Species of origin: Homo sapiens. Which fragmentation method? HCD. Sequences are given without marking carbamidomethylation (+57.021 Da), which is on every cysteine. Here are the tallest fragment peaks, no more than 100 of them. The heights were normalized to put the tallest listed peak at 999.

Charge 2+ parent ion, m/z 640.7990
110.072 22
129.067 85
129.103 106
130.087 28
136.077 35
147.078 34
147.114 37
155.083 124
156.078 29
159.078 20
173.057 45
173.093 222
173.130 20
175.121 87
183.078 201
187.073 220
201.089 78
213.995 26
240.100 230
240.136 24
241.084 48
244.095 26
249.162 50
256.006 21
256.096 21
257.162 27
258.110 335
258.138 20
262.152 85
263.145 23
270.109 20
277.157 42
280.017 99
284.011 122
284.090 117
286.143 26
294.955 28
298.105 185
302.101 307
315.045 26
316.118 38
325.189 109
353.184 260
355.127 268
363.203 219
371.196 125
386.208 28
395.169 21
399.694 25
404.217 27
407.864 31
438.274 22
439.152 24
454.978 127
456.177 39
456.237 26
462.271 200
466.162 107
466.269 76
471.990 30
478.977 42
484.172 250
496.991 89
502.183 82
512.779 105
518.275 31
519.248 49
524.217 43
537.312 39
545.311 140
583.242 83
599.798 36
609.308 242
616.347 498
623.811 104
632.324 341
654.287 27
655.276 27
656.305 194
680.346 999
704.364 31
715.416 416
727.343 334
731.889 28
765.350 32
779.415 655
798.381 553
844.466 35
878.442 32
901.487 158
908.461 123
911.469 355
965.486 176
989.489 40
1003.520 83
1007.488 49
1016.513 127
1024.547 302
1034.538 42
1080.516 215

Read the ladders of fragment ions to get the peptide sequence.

Precursor: m/z 640.7990; charge: 2+; neutral mass: 1279.583 Da.

From the C-terminus, the y series, with water plus one proton (19.018) as its origin:
y1 175.121: +156.103 = R
y2 262.152: +87.031 = S
y3 363.203: +101.051 = T
y4 462.271: +99.068 = V
y5 609.308: +147.037 = M(+15.99)
y6 680.346: +71.038 = A
y7 779.415: +99.069 = V
y8 908.461: +129.046 = E
y9 965.486: +57.025 = G
y10 1080.516: +115.030 = D
What remains between the final y ion and the whole peptide (MH+)? 200.07 = a gap (could be A + E, in either order)

For the b series, read from the N-terminus and start from a proton (1.007):
b2 201.089: +200.082 = a gap (could be A + E, in either order)
b3 316.118: +115.029 = D
b? 502.183: +186.065 = a gap (could be W, or A + D, or E + G, in either order)

That gives [200.082 Da]DGEVAM(ox)VTSR; these steps do not settle the rest.

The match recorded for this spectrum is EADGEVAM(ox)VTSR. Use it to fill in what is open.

200.082 Da is EA, whose residues add up to 200.080.
The peptide's calculated mass is 1279.571 Da.

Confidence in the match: secure
Ion assignments:
173.093 → a(2)
175.121 → y(1)
183.078 → b(2)-H2O
201.089 → b(2)
244.095 → int. ADG
262.152 → y(2)
284.090 → int. DGE-H2O
286.143 → int. GEV
298.105 → b(3)-H2O
302.101 → int. DGE
316.118 → b(3)
355.127 → b(4)-H2O
363.203 → y(3)
462.271 → y(4)
484.172 → b(5)-H2O
502.183 → b(5)
545.311 → y(5)-CH4SO
583.242 → b(6)-H2O
609.308 → y(5)
616.347 → y(6)-CH4SO
680.346 → y(6)
715.416 → y(7)-CH4SO
779.415 → y(7)
844.466 → y(8)-CH4SO
901.487 → y(9)-CH4SO
908.461 → y(8)
965.486 → y(9)
1016.513 → y(10)-CH4SO
1080.516 → y(10)
Probably mixed in: EQLLAAHDEQK [z=2] - y(1) 147.114, b(2) 258.110, b(3) 371.196, y(3) 404.217, y(4) 519.248, y(5) 656.305, y(6) 727.343, y(7) 798.381, b(8) 878.442, y(8) 911.469, b(9) 1007.488, y(9) 1024.547